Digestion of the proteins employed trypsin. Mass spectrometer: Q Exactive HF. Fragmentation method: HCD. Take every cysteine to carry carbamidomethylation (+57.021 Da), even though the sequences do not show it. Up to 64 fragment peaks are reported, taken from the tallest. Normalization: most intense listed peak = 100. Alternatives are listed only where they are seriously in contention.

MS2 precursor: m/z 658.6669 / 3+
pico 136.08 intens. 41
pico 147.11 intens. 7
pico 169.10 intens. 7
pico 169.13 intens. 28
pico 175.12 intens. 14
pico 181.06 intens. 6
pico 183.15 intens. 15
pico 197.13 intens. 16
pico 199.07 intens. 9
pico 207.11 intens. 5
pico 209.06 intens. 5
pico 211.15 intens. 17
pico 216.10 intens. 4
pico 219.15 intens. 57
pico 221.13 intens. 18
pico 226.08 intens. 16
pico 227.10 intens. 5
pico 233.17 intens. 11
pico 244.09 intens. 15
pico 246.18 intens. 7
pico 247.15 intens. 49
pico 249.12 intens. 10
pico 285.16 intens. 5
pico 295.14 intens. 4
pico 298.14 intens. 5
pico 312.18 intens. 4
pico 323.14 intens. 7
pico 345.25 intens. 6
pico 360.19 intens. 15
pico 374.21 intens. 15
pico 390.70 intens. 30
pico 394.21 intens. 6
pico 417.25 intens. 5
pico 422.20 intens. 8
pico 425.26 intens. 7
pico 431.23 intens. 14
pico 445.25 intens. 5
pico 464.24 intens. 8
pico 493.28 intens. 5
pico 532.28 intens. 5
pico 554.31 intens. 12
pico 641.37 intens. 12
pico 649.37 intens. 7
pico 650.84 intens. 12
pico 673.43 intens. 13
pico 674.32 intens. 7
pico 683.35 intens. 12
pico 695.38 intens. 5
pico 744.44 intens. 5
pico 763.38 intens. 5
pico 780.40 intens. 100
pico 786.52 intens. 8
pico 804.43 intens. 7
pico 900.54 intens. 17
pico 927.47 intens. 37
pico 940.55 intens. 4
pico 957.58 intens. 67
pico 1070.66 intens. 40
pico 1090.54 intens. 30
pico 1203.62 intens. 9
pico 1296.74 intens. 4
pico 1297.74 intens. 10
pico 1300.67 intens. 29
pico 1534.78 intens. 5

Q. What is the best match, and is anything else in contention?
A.
#1 ENPVYAPLYFPEELHR, almost certain

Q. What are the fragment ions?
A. 175.12 = y1, 312.18 = y2, 425.26 = y3, 554.31 = y4, 683.35 = y5, 780.40 = y6, 390.70 = y6 2+, 927.47 = y7, 464.24 = y7 2+, 1090.54 = y8, 1203.62 = y9, 1300.67 = y10, 650.84 = y10 2+, 1534.78 = y12, 244.09 = b2, 674.32 = b6, 763.38 = y6-NH3, 226.08 = b2-H2O, 323.14 = b3-H2O, 422.20 = b4-H2O, 216.10 = a2, 169.10 = int(AP), 169.13 = int(PV-CO), 183.15 = int(PL-CO), 197.13 = int(PV), 211.15 = int(PL), 227.10 = int(PE), 360.19 = int(PVY), 374.21 = int(PLY), 431.23 = int(PVYA), 445.25 = int(YAPL), 641.37 = int(PVYAPL), 136.08 = immonium Y

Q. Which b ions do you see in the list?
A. b2 and b6.

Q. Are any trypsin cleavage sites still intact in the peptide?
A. There are none.